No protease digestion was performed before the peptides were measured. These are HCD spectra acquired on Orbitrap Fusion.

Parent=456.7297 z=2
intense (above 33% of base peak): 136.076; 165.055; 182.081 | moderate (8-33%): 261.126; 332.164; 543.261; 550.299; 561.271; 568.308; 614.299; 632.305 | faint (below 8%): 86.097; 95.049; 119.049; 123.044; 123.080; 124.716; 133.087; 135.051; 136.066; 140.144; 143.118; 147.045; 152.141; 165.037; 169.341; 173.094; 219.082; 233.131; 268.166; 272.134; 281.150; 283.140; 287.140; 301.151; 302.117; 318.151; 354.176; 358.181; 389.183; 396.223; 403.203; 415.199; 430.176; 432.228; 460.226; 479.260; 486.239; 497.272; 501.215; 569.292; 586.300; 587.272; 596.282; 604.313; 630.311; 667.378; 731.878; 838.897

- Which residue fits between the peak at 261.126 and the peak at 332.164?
  A difference of 71.038 is observed; it matches alanine (A), residue mass 71.037.

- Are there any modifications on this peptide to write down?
  Yes. Modification entry: oxidation on M1.

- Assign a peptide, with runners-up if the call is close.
  M[Oxidation]LAGATAVY
Assignment confidence: 99%
Could also be: none found

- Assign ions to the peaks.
  - y1, 182.081
- y2, 281.150
- b2, 261.126
- b3, 332.164
- b4, 389.183
- b5, 460.226
- b6, 561.271
- b7, 632.305
- b3-CH4SO, 268.166
- b5-CH4SO, 396.223
- b6-CH4SO, 497.272
- b6-H2O, 543.261
- b7-CH4SO, 568.308
- b7-H2O, 614.299
- b8-CH4SO, 667.378
- a2, 233.131
- a5, 432.228
- a7, 604.313
- AT internal, 173.094
- AGAT internal, 301.151
- L/I immonium, 86.097
- Y immonium, 136.076

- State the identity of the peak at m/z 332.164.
  m/z 332.164 is labelled b3, which refers to the first 3 residues (MLA), charge 1+.

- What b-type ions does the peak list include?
  b2, b3, b4, b5, b6 and b7.